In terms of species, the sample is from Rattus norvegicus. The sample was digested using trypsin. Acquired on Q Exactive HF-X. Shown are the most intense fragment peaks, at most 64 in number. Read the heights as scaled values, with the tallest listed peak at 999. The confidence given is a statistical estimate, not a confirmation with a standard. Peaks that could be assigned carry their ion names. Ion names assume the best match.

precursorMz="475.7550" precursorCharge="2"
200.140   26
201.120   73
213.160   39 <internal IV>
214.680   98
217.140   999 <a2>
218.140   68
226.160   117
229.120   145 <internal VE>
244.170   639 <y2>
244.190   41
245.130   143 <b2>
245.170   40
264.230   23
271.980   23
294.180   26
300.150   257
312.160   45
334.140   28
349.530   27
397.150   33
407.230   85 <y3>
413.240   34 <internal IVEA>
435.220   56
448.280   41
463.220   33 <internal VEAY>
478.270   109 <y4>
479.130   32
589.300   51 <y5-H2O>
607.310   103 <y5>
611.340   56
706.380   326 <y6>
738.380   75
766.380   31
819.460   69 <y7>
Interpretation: MIVEAYPK
Assignment confidence: 0.99
Mods: none
Molecular formula: C44H71N9O12S
Mass error: +1.2 ppm
Matched intensity: 70%
Bonds covered: 6 of 7
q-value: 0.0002
Specificity: one end was not made by the enzyme